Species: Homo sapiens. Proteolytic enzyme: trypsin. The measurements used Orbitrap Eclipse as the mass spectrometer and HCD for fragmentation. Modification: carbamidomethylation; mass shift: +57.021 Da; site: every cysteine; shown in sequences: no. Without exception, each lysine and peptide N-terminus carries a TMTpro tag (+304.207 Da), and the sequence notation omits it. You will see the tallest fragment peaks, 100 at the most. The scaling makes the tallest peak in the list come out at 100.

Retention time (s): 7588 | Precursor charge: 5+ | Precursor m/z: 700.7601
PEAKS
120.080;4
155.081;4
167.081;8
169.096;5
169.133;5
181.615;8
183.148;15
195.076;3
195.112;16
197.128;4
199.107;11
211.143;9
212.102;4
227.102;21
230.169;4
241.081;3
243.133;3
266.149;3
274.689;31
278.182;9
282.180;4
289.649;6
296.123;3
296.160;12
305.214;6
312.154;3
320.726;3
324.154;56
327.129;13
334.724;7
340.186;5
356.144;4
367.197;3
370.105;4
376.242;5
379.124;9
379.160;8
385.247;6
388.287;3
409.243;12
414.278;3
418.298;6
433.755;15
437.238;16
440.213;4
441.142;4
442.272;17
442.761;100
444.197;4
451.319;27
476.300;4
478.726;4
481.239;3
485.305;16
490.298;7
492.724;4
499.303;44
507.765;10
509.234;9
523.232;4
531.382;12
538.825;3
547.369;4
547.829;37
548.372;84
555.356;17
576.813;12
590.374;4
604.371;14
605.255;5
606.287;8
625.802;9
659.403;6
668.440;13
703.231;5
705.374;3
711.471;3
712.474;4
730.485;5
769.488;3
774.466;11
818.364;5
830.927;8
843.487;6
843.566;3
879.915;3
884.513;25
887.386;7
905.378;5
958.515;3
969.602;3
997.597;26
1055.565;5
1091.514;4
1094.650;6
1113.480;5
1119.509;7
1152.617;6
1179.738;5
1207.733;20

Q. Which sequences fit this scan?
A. HLLTDLPLPPELPGGDLS(ph)PPDS(ph)PEPK
Confidence in the match: 99%

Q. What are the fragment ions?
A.
ion	m/z
b5++	442.761
y2	548.372
PPE internal	324.154
b6++	499.303
b7++	547.829
y2++	274.689
y1	451.319
b6	997.597
b5	884.513
PE internal	227.102
b8	1207.733
b1	442.272
b2	555.356
PP internal	195.112
LPPE internal	437.238
LP-CO internal	183.148
b5-H2O++	433.755
b8++	604.371
b3	668.440
PGGD internal	327.129
y8-H3PO4++	576.813
PE-CO internal	199.107
y4	774.466
LP internal	211.143
y8++	625.802
b2++	278.182
b6-H2O++	490.298
b3++	334.724
y8-H3PO4	1152.617
b4++	385.247
whole tag	305.214
y5-H3PO4	843.487
y3-H2O	659.403
b7	1094.650
b4-H2O++	376.242
PEL internal	340.186
y7-H3PO4	1055.565
a8	1179.738
PPDS(ph)PE internal	703.231
PG internal	155.081
PGGDL internal	440.213
PGG internal	212.102
a1	414.278
y6-H3PO4	958.515
a6	969.602
EL internal	243.133
y14-H3PO4++	879.915
b4	769.488
b7-H2O++	538.825

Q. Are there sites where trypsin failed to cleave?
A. None were missed.